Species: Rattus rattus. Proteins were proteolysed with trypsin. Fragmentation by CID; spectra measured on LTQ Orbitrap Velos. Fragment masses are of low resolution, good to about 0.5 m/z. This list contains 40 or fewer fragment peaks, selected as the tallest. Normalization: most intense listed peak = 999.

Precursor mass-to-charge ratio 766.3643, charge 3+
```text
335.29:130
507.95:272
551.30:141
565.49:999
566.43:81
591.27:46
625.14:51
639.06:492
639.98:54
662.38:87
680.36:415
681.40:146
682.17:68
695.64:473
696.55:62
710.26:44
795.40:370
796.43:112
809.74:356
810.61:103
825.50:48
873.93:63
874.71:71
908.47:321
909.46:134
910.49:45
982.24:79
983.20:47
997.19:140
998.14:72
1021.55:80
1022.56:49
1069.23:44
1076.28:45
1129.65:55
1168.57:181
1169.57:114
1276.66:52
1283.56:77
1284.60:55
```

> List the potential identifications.
(+304.21)-FRYQDDFLLDESEC(+57.02)R
Est. probability: 0.99

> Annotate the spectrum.
335.29 is y2, 507.95 is b5++, 551.30 is y4, 565.49 is b6++, 639.06 is b7++, 662.38 is y5-H2O, 680.36 is y5, 681.40 is y5 isotope, 695.64 is b8++, 795.40 is y6, 796.43 is y6 isotope, 809.74 is b10++, 873.93 is b11++, 908.47 is y7, 909.46 is y7 isotope, 982.24 is b13++, 1021.55 is y8, 1022.56 is y8 isotope, 1129.65 is b6, 1168.57 is y9, 1169.57 is y9 isotope, 1276.66 is b7, 1283.56 is y10, 1284.60 is y10 isotope